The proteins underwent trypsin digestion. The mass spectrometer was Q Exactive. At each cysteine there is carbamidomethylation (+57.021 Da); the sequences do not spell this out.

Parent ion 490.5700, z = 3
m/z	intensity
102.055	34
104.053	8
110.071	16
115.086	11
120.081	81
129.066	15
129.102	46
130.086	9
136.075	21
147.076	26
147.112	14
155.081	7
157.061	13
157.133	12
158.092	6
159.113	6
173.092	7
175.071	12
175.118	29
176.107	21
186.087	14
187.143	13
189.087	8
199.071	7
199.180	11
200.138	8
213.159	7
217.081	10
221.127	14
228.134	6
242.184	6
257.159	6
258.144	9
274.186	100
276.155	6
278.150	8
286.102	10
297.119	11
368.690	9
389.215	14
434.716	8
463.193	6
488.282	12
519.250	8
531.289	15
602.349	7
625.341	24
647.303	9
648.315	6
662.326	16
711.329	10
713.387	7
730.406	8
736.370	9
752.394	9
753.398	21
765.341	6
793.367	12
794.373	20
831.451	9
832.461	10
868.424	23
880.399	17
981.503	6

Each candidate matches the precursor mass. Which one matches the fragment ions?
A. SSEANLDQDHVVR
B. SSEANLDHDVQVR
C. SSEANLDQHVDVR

Answer: C, SSEANLDQHVDVR.

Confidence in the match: 0.99
Ions assigned: 102.055 is E immonium; 110.071 is H immonium; 147.076 is a2+; 157.061 is b2-H2O+; 158.092 is y1-NH3+; 175.071 is b2+; 175.118 is y1+; 257.159 is y2-NH3+; 274.186 is y2+; 286.102 is b3-H2O+; 368.690 is y6-NH3++; 389.215 is y3+; 434.716 is y7++; 488.282 is y4+; 625.341 is y5+; 648.315 is y11++; 736.370 is y6-NH3+; 753.398 is y6+; 868.424 is y7+; 981.503 is y8+